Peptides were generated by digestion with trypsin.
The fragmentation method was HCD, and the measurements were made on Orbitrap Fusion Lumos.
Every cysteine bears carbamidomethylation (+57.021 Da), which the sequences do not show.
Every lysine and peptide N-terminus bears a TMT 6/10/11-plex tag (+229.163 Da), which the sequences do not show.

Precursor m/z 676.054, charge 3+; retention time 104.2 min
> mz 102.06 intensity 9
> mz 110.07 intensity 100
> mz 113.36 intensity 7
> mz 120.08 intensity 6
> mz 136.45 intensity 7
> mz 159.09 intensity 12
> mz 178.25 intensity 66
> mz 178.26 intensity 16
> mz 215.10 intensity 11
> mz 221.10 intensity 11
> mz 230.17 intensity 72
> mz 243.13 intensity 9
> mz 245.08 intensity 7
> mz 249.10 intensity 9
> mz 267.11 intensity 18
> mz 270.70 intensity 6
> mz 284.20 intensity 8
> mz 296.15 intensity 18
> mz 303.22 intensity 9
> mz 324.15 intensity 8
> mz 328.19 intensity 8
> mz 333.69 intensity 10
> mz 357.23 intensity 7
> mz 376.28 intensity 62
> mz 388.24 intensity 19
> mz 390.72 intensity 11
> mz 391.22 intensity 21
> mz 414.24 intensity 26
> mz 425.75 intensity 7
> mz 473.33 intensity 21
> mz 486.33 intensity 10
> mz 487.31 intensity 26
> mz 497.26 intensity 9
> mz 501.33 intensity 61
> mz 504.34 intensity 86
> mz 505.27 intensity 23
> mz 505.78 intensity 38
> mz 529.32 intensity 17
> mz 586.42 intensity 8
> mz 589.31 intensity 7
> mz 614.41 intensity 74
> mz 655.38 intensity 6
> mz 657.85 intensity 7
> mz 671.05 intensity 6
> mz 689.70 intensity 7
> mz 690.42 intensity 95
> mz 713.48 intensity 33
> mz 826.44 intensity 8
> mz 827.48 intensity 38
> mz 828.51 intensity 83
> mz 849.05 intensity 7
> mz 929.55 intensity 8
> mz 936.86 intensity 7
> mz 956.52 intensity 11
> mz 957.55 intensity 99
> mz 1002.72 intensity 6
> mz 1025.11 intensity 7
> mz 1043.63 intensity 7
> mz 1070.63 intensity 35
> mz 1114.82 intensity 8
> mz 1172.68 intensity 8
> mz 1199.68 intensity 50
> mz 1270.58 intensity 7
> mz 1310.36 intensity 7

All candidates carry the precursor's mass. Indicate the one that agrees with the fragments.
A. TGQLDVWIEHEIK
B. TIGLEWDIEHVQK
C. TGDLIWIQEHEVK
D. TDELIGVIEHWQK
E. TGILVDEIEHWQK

Option E: TGILVDEIEHWQK. Per candidate, the matched b and y ions number 2 for A, 4 for B, 2 for C, 9 for D and 14 for E.

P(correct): 99%
Peak identities:
376.28,y_1
504.34,y_2
690.42,y_3
827.48,y_4
414.24,y_4^2
956.52,y_5
388.24,b_2
501.33,b_3
614.41,b_4
713.48,b_5
828.51,b_6
957.55,b_7
1070.63,b_8
1199.68,b_9
486.33,y_2-H2O
487.31,y_2-NH3
303.22,a_1
473.33,a_3
586.42,a_4
215.10,int. VD
243.13,int. EI
245.08,int. DE
249.10,int. EH-H2O
267.11,int. EH
284.20,int. GIL
296.15,int. HW-CO
324.15,int. HW
328.19,int. LVD
102.06,imm. E
110.07,imm. H
159.09,imm. W
230.17,tag ion